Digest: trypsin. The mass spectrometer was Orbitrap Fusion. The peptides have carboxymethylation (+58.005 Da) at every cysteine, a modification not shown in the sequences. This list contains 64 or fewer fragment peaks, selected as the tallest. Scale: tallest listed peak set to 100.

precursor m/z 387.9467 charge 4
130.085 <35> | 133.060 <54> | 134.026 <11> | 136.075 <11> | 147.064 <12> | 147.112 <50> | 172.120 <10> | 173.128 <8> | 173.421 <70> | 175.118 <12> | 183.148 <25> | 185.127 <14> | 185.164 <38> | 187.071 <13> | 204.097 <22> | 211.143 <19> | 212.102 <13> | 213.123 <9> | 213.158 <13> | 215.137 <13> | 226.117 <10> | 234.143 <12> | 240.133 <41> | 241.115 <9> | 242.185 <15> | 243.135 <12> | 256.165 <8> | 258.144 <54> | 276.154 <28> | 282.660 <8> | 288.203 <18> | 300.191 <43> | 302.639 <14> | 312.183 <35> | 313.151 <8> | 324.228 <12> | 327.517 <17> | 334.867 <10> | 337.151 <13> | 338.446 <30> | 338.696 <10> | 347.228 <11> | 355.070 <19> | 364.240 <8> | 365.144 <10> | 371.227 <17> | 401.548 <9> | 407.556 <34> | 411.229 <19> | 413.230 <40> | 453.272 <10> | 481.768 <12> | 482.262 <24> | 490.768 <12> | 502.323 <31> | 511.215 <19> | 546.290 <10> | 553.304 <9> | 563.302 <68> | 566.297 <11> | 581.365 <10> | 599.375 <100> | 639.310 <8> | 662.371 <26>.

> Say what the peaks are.
147.11  y1 +K
276.15  y2 +E
502.32  y4 +LL
599.38  y5 +P
300.19  y5 2+
364.24  y6 2+ +K
242.19  b2 +LK
371.23  b3 +E
130.09  y1-NH3
258.14  y2-H2O
581.37  y5-H2O
324.23  internal PLL
453.27  internal PLLE

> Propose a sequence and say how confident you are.
1. LKECCEKPLLEK (prob. 99%)

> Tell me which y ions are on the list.
y1, y2, y4, y5 and y6.

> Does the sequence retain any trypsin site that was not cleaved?
Missed sites: 1, after K2.